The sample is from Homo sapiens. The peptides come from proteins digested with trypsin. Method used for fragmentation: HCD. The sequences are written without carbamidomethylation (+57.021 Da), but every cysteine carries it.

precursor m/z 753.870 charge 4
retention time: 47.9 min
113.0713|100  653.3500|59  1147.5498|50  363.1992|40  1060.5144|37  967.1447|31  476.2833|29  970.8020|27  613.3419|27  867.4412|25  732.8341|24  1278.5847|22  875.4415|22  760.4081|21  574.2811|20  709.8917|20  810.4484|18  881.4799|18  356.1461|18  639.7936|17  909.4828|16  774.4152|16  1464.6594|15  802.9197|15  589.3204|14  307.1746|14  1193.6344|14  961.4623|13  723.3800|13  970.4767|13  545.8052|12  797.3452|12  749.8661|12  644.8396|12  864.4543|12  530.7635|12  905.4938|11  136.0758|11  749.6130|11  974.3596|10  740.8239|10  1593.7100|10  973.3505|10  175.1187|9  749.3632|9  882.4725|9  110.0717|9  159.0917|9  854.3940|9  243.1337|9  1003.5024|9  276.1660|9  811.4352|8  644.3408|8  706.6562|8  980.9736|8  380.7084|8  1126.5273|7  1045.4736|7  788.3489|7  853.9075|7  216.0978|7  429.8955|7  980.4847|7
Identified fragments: 175.12 is y1 +R, 276.17 is y2 +T, 363.20 is y3 +S, 476.28 is y4 +L, 613.34 is y5 +H, 307.17 is y5 2+, 760.41 is y6 +F, 380.71 is y6 2+, 875.44 is y7 +D, 1003.50 is y8 +Q, 1060.51 is y9 +G, 530.76 is y9 2+, 1147.55 is y10 +S, 574.28 is y10 2+, 1278.58 is y11 +M, 639.79 is y11 2+, 1464.66 is y13 +GE, 732.83 is y13 2+, 1593.71 is y14 +E, 797.35 is y14 2+, 853.91 is y15 2+ +L, 1045.47 is y19 2+, 967.14 is y27 3+, 788.35 is y14-H2O 2+, 905.49 is b9-H2O, 644.84 is b13-H2O 2+, 749.36 is parent-H2O 4+, 749.61 is parent-NH3 4+, 216.10 is internal-SQ, 243.13 is internal-LE, 110.07 is H immonium, 749.87 is parent-NH3 4+ M+1
Peptide: [+42.0106]-AVSVRPEAAPASQLEGEMSGQDFHLSTR, 99%
PTMs: acetylation on the N-terminus
Theoretical neutral mass: 3011.4407 Da
Protein match: Probable tubulin polyglutamylase TTLL2 (TTLL2, Q9BWV7)
Protein positions: 475-502
Organism: Homo sapiens
Neutral mass: 3011.451 Da
Stretches of unproven order: V2-A9, P10-Q13, G16-E17